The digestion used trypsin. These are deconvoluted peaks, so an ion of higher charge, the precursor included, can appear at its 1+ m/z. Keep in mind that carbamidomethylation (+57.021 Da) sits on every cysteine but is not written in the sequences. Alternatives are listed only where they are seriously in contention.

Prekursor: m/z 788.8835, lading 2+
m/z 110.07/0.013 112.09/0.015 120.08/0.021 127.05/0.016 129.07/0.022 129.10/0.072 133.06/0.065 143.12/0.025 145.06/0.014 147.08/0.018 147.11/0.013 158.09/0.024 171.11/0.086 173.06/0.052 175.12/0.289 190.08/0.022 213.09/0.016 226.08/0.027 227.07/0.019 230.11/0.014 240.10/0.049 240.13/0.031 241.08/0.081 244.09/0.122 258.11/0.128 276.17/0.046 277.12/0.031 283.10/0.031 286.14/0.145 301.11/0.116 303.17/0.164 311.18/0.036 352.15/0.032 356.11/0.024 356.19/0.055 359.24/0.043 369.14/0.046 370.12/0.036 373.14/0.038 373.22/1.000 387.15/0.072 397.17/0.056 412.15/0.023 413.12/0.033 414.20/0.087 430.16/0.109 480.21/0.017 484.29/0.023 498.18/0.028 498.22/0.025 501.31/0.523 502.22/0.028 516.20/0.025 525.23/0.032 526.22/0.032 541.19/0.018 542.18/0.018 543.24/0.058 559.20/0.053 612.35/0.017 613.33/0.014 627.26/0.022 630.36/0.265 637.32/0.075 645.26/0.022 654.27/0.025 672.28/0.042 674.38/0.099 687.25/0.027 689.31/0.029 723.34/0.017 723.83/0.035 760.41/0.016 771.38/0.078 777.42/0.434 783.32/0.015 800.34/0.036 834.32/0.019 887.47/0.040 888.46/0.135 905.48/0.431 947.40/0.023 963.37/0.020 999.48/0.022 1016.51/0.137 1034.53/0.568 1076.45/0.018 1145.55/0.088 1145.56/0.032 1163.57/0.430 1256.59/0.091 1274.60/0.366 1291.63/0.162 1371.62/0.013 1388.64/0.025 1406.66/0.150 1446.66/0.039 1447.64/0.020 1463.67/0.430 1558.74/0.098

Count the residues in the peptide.
13 residues.

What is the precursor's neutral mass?
M = (m/z − 1.00728) × 2 = 1575.752 Da.

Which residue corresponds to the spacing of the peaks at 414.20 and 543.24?
Delta = 129.04; match: glutamate (E) (residue mass 129.04).

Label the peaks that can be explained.
373.22,y3
1034.53,y8
501.31,y4
777.42,y6
905.48,y7
1163.57,y9
1463.67,y12
1274.60,y10-NH3
175.12,y1
630.36,y5
1291.63,y10
1406.66,y11
286.14,b3
1016.51,y8-H2O
888.46,y7-NH3
258.11,internal-QE
244.09,internal-DQ
301.11,internal-GDQ
430.16,internal-GDQE
414.20,b4
171.11,b2
637.32,y10-H2O++
387.15,internal-QEE
543.24,b5
397.17,b4-NH3
356.19,y3-NH3
173.06,internal-GD
240.10,internal-QE-H2O
276.17,y2
369.14,internal-QEE-H2O
672.28,b6
887.47,y7-H2O
373.14,internal-DQE
800.34,b7
723.83,y12-NH3++
525.23,b5-H2O
1145.56,y9-H2O
526.22,b5-NH3
277.12,internal-FE
143.12,a2
1388.64,y11-H2O
654.27,b6-H2O
158.09,y1-NH3
947.40,b8
484.29,y4-NH3
120.08,imm F
1076.45,b9
612.35,y5-H2O
723.34,y12-H2O++
112.09,imm R-NH3
230.11,internal-QE-CO
145.06,internal-GD-CO
613.33,y5-NH3

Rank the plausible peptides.
  IGDQEEQFEKPTR (99%)